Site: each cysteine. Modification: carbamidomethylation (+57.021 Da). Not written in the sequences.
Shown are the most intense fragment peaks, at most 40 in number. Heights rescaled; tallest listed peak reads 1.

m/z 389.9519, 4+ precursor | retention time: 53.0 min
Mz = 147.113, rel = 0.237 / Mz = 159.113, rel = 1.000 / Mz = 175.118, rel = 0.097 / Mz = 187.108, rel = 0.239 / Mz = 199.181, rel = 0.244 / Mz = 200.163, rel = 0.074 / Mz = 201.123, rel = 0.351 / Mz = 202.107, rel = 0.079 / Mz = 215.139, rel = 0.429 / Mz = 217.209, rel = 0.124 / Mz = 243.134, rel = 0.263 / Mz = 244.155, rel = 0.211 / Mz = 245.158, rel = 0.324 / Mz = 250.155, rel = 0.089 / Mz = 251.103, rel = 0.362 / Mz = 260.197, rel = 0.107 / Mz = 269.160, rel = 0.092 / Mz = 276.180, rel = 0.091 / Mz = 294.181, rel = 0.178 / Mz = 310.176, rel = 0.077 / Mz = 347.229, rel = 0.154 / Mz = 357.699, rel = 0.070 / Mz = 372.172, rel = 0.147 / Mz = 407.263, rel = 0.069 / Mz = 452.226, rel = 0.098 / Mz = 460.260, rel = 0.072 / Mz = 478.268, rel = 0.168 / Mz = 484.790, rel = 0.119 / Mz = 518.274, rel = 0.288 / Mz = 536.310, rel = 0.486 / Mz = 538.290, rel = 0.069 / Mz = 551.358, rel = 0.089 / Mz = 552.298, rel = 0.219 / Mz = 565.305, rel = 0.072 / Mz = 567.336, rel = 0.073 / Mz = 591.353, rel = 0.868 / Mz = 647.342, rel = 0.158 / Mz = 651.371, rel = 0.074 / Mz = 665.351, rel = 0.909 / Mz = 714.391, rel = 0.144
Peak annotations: a2 at 251.103, y4 at 518.274, y1 at 147.113, y6 at 714.391, y6(2+) at 357.699
Shortlist:
- DYLSHQVPVSFHK [high]
Molecular formula: C72H105N19O20
Error: +0.1 ppm
Share of listed intensity explained: 12%
Bond coverage: 3 of 12

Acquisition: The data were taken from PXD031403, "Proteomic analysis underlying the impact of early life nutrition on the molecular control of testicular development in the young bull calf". Sample origin: Bos taurus. Conditions of this sample: material: testes parenchyma. The proteins underwent trypsin digestion. Instrument and fragmentation method: Q Exactive, HCD.